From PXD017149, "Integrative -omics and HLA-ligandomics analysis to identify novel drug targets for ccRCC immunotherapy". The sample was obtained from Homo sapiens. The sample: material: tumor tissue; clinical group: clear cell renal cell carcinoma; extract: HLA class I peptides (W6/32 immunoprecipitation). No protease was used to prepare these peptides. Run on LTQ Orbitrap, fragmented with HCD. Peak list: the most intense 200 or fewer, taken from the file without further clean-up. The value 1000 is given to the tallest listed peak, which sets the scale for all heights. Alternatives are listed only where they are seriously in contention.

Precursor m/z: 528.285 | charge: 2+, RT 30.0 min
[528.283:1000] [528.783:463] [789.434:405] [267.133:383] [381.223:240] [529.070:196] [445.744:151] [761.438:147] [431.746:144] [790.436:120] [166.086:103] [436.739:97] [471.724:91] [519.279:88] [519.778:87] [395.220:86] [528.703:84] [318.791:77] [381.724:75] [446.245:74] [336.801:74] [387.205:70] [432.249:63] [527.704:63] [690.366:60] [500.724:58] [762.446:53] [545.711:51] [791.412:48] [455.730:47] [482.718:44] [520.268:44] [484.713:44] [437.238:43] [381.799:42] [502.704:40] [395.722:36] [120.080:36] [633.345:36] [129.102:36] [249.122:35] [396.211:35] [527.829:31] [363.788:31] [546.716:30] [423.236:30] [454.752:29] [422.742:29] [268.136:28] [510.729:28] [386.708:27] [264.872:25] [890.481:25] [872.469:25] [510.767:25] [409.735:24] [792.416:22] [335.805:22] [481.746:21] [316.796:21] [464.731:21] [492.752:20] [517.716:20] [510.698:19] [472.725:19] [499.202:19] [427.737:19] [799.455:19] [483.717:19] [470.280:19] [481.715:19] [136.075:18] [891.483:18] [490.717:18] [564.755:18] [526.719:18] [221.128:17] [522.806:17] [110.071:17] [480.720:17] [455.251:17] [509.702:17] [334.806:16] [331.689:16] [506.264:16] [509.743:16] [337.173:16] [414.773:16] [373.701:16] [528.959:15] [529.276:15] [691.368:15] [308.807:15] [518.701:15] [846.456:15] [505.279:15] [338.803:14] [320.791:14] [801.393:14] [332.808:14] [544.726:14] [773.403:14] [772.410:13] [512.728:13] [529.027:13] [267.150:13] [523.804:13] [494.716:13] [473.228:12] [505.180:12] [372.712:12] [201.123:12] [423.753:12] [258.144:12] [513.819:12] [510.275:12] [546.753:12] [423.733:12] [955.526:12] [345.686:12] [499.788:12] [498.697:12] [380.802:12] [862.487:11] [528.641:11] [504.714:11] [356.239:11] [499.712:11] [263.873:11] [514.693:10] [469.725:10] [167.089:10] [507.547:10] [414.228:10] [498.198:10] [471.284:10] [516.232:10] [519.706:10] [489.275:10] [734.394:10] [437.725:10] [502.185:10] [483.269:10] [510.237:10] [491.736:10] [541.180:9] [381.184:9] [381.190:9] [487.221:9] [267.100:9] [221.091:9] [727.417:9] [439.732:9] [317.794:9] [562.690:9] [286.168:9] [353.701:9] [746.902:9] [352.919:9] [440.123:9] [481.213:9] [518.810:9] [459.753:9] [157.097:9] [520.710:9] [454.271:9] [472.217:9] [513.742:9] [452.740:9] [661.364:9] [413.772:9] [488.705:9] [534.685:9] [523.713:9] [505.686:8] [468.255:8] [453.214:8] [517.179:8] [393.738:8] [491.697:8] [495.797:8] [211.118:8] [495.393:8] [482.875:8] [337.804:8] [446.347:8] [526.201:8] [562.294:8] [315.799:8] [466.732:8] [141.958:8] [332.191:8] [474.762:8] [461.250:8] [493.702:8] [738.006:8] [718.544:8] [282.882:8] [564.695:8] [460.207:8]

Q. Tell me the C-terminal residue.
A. Phenylalanine (F)

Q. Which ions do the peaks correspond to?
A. 120.08 -> immonium F; 129.10 -> int. GV-28; 136.08 -> immonium Y; 157.10 -> int. GV; 166.09 -> y1; 167.09 -> y1 isotope; 201.12 -> int. VT; 211.12 -> b2-17; 221.09 -> int. YG; 249.12 -> y2-18; 258.14 -> int. GVT; 267.13 -> y2; 268.14 -> y2 isotope; 337.17 -> b6-17^2+; 345.69 -> b6^2+; 356.24 -> b3; 386.71 -> b7-17^2+; 395.22 -> b7^2+; 395.72 -> b7^2+ isotope; 436.74 -> b8-18^2+; 437.24 -> b8-18^2+ isotope; 445.74 -> b8^2+; 446.25 -> b8^2+ isotope; 470.28 -> b4; 471.28 -> b4 isotope; 519.28 -> precursor-18^2+; 519.78 -> precursor-18^2+ isotope; 528.28 -> precursor^2+; 528.78 -> precursor^2+ isotope; 633.35 -> b5; 690.37 -> b6; 691.37 -> b6 isotope; 761.44 -> a7; 762.45 -> a7 isotope; 772.41 -> b7-17; 789.43 -> b7; 790.44 -> b7 isotope; 862.49 -> a8; 872.47 -> b8-18; 890.48 -> b8; 891.48 -> b8 isotope

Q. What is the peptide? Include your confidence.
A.
#1 ARKNYGVTF, probability 0.99

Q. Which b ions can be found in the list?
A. b3, b4, b5, b6, b7 and b8.

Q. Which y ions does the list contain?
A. y1 and y2.